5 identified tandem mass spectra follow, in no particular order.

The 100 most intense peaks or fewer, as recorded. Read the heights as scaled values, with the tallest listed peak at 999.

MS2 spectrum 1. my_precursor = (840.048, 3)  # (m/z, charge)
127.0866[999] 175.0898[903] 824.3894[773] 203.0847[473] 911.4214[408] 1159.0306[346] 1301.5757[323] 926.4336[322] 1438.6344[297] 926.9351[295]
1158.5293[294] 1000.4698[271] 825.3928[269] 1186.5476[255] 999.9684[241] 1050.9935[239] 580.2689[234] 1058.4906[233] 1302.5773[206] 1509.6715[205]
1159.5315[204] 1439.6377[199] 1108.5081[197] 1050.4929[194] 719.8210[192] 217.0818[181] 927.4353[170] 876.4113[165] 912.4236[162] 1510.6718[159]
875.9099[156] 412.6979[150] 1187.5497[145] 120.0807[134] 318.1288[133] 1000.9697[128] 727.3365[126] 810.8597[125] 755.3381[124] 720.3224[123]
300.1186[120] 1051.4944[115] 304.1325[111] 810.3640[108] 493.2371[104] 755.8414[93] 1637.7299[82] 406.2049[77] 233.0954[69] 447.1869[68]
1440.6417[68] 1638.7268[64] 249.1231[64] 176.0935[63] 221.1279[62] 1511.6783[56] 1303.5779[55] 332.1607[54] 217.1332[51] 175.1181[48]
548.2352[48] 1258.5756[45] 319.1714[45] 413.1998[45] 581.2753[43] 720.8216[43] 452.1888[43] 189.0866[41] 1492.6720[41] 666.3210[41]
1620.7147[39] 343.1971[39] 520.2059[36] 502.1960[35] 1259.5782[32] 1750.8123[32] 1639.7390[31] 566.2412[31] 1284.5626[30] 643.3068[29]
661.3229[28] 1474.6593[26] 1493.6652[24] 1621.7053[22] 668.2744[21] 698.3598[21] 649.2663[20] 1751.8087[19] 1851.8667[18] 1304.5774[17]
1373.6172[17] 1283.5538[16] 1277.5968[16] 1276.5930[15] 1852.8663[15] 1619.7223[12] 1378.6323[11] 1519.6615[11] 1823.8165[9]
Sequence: AMTDTFTLQAHDQFSPFSSSSGR
Match probability: 99%
Modifications: none
Matched intensity: 86%
Cleavages seen: 20 of 22
Assignments: 120.0807: imm F | 175.0898: a2 | 175.1181: y1 | 176.0935: a2 M+1 | 189.0866: int. TD-28 | 203.0847: b2 | 217.0818: int. TD | 221.1279: int. TF-28 | 233.0954: int. MT | 249.1231: int. TF | 300.1186: int. TDT-18 | 304.1325: b3 | 318.1288: int. TDT | 319.1714: y3 | 332.1607: int. FSP | 343.1971: int. TLQ | 406.2049: y4 | 412.6979: y8^2 | 413.1998: y8^2 M+1 | 452.1888: int. QAHD | 493.2371: y5 | 502.1960: b5-18 | 520.2059: b5 | 580.2689: y6 | 581.2753: y6 M+1 | 649.2663: b6-18 | 719.8210: y13^2 | 720.3224: y13^2 M+1 | 720.8216: y13^2 M+2 | 727.3365: y7 | 755.3381: y14^2 | 755.8414: y14^2 M+1 | 810.3640: y15-18^2 | 810.8597: y15-17^2 | 824.3894: y8 | 825.3928: y8 M+1 | 875.9099: y16^2 | 876.4113: y16^2 M+1 | 911.4214: y9 | 912.4236: y9 M+1 | 926.4336: y17^2 | 926.9351: y17^2 M+1 | 927.4353: y17^2 M+2 | 999.9684: y18^2 | 1000.4698: y18^2 M+1 | 1000.9697: y18^2 M+2 | 1050.4929: y19^2 | 1050.9935: y19^2 M+1 | 1051.4944: y19^2 M+2 | 1058.4906: y10 | 1158.5293: y21^2 | 1159.0306: y21^2 M+1 | 1159.5315: y21^2 M+2 | 1186.5476: y11 | 1187.5497: y11 M+1 | 1283.5538: y12-18 | 1301.5757: y12 | 1302.5773: y12 M+1 | 1303.5779: y12 M+2 | 1304.5774: y12 M+3 | 1438.6344: y13 | 1439.6377: y13 M+1 | 1440.6417: y13 M+2 | 1509.6715: y14 | 1510.6718: y14 M+1 | 1511.6783: y14 M+2 | 1619.7223: y15-18 | 1620.7147: y15-17 | 1621.7053: y15-17 M+1 | 1637.7299: y15 | 1638.7268: y15 M+1 | 1639.7390: y15 M+2 | 1750.8123: y16 | 1751.8087: y16 M+1 | 1851.8667: y17 | 1852.8663: y17 M+1

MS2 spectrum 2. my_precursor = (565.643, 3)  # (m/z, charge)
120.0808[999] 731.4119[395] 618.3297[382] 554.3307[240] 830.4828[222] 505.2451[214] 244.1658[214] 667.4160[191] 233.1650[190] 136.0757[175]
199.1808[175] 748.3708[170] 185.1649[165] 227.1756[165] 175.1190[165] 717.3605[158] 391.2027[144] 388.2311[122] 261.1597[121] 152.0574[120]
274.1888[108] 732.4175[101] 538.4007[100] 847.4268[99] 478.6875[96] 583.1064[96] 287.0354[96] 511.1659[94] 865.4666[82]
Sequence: LFFEGATVVILNM[+15.9949]PK
Match probability: 99%
Modifications: oxidation on M13
Matched intensity: 70%
Cleavages seen: 7 of 14
Assignments: 120.0808: imm F | 199.1808: int. IL-28 | 227.1756: int. IL | 233.1650: a2 | 244.1658: y2 | 261.1597: b2 | 391.2027: y3 | 505.2451: y4 | 554.3307: y5-64 | 618.3297: y5 | 667.4160: y6-64 | 731.4119: y6 | 732.4175: y6 M+1 | 748.3708: b7-18 | 830.4828: y7

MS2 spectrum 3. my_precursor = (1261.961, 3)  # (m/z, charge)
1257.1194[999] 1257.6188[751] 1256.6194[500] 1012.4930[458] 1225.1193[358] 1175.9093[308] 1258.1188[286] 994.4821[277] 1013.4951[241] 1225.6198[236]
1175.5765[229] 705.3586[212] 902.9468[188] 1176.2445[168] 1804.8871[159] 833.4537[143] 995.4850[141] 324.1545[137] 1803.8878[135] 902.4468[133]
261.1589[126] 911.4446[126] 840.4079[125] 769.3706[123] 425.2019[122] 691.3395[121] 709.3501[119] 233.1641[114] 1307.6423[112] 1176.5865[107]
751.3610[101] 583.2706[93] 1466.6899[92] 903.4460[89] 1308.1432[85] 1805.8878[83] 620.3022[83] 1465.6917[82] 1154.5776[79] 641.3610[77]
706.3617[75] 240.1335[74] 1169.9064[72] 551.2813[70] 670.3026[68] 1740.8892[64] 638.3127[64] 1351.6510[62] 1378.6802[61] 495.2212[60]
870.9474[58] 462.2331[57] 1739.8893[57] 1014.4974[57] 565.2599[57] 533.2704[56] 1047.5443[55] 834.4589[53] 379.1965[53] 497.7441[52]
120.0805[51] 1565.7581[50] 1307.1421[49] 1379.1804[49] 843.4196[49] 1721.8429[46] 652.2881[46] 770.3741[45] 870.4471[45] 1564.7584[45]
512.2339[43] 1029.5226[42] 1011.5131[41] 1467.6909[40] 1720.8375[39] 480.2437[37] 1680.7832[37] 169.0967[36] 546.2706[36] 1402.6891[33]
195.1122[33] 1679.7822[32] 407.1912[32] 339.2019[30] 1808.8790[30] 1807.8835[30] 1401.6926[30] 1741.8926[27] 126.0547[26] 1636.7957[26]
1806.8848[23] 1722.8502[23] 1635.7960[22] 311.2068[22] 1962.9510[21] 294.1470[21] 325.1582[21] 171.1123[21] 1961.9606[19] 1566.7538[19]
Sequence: IFPPETSASVAATPPPSTASAPAAVNSSASADKPLSNM[+15.9949]K
Match probability: 90%
Modifications: oxidation on M38
Matched intensity: 57%
Cleavages seen: 15 of 38
Assignments: 120.0805: imm F | 233.1641: a2 | 240.1335: int. APA | 261.1589: b2 | 294.1470: y2 | 324.1545: int. PPE | 325.1582: int. PPE M+1 | 339.2019: int. PAAV | 379.1965: int. PPPS | 425.2019: int. PPET | 480.2437: int. PPPST | 495.2212: y4 | 512.2339: int. PPETS | 551.2813: int. PPPSTA | 583.2706: int. PPETSA | 641.3610: y6-64 | 705.3586: y6 | 706.3617: y6 M+1 | 833.4537: y7 | 834.4589: y7 M+1 | 843.4196: b8 | 870.4471: y18-64^2 | 870.9474: y18-64^2 M+1 | 902.4468: y18^2 | 902.9468: y18^2 M+1 | 903.4460: y18^2 M+2 | 1011.5131: b10-18 | 1029.5226: b10 | 1256.6194: y26^2 | 1257.1194: y26^2 M+1 | 1257.6188: y26^2 M+2 | 1258.1188: y26^2 M+3 | 1307.1421: y27^2 | 1307.6423: y27^2 M+1 | 1308.1432: y27^2 M+2 | 1351.6510: y13 | 1401.6926: y14-64 | 1402.6891: y14-64 M+1 | 1465.6917: y14 | 1466.6899: y14 M+1 | 1467.6909: y14 M+2 | 1564.7584: y15 | 1565.7581: y15 M+1 | 1566.7538: y15 M+2 | 1635.7960: y16 | 1636.7957: y16 M+1 | 1739.8893: y18-64 | 1740.8892: y18-64 M+1 | 1741.8926: y18-64 M+2 | 1803.8878: y18 | 1804.8871: y18 M+1 | 1805.8878: y18 M+2 | 1806.8848: y18 M+3 | 1961.9606: y20 | 1962.9510: y20 M+1

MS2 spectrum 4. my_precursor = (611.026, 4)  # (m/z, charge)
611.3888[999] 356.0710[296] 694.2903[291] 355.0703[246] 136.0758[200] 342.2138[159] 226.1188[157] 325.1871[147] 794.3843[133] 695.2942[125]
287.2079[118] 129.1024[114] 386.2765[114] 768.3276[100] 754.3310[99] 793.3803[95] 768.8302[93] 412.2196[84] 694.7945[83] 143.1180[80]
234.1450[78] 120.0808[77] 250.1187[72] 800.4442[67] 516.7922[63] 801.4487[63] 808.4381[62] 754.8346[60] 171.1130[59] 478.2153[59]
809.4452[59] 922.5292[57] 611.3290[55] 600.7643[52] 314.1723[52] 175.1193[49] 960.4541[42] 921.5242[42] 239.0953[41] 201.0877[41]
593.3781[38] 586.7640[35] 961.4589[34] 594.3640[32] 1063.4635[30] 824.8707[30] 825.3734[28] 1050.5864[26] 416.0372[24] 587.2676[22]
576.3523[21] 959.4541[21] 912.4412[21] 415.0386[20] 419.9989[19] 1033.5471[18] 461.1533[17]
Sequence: NYSHQVGNYHMGFLVSEDESK
Match probability: 90%
Modifications: none
Matched intensity: 26%
Cleavages seen: 7 of 20
Assignments: 120.0808: imm F | 129.1024: y1-18 | 136.0758: imm Y | 234.1450: y2 | 250.1187: a2 | 461.1533: int. SEDE | 478.2153: y4 | 600.7643: b10^2 | 694.2903: y6 | 695.2942: y6 M+1 | 768.3276: b13^2 | 768.8302: b13^2 M+1 | 824.8707: b14^2 | 825.3734: b14^2 M+1 | 1063.4635: b9

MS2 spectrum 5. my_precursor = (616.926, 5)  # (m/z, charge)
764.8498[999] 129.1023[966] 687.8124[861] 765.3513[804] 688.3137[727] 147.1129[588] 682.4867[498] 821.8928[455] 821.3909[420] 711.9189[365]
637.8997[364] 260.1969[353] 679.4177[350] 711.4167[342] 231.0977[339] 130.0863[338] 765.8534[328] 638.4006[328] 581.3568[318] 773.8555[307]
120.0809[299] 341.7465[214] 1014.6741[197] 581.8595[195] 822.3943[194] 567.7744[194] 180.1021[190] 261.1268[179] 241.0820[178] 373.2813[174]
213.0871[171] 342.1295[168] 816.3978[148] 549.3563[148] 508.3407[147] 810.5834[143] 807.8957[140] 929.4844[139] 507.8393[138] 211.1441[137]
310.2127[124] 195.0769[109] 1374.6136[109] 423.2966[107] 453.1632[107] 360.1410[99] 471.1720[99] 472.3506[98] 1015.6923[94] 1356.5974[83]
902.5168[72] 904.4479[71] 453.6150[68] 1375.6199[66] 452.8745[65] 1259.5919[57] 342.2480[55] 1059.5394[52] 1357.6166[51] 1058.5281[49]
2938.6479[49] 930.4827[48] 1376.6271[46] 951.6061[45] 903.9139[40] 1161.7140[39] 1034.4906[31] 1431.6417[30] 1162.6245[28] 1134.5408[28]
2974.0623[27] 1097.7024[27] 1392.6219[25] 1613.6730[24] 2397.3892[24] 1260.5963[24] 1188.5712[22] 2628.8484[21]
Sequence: EETEELKRFDDPGLM[+15.9949]LM[+15.9949]GFKPLVLLK
Match probability: 98%
Modifications: oxidation on M15 and oxidation on M17
Matched intensity: 88%
Cleavages seen: 14 of 25
Assignments: 120.0809: imm F | 129.1023: y1-18 | 130.0863: y1-17 | 147.1129: y1 | 211.1441: int. PL | 213.0871: int. DP | 231.0977: a2 | 241.0820: b2-18 | 260.1969: y2 | 261.1268: int. LM[+15.9949] | 310.2127: int. PLV | 341.7465: y6^2 | 342.1295: b3-18 | 342.2480: y6^2 M+1 | 360.1410: b3 | 373.2813: y3 | 423.2966: int. PLVL | 471.1720: b4-18 | 472.3506: y4 | 507.8393: y9^2 | 508.3407: y9^2 M+1 | 549.3563: y10-64^2 | 581.3568: y10^2 | 581.8595: y10^2 M+1 | 637.8997: y11^2 | 638.4006: y11^2 M+1 | 679.4177: y12-64^2 | 682.4867: y6 | 687.8124: b11-18^2 | 688.3137: b11-18^2 M+1 | 711.4167: y12^2 | 711.9189: y12^2 M+1 | 764.8498: b13-18^2 | 765.3513: b13-18^2 M+1 | 765.8534: b13-18^2 M+2 | 773.8555: b13^2 | 810.5834: y7 | 821.3909: b14-18^2 | 821.8928: b14-18^2 M+1 | 822.3943: b14-18^2 M+2 | 902.5168: y16^2 | 903.9139: b15^2 | 1014.6741: y9 | 1097.7024: y10-64 | 1161.7140: y10 | 1259.5919: b10-18 | 1260.5963: b10-18 M+1 | 1374.6136: b11-18 | 1375.6199: b11-18 M+1 | 1376.6271: b11-18 M+2 | 1392.6219: b11

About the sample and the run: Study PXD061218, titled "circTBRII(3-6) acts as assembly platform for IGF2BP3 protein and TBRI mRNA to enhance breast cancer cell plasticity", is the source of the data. Species of origin: Homo sapiens. Digest: trypsin. The fragmentation method was HCD, and the measurements were made on Orbitrap Exploris 480.